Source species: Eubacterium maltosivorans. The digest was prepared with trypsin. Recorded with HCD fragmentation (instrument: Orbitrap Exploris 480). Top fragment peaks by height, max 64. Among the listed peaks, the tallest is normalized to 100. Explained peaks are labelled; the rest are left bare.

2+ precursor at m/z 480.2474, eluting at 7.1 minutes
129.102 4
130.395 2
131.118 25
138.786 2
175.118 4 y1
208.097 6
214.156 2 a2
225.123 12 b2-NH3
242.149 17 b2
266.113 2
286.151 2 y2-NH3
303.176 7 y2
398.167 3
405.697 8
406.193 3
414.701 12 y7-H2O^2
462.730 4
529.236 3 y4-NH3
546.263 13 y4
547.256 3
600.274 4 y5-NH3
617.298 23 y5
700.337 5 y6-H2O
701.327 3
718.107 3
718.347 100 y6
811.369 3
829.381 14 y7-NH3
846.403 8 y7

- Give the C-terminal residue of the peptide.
  R = arginine.

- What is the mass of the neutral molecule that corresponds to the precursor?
  958.480 Da, from (m/z − 1.00728) × 2.

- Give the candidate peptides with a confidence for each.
  LQTANEQR (firm, 99%)

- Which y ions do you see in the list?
  y1, y2, y4, y5, y6 and y7.

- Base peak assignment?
  You are looking at y6 at m/z 718.347, which corresponds to the last 6 residues (TANEQR), charge 1+.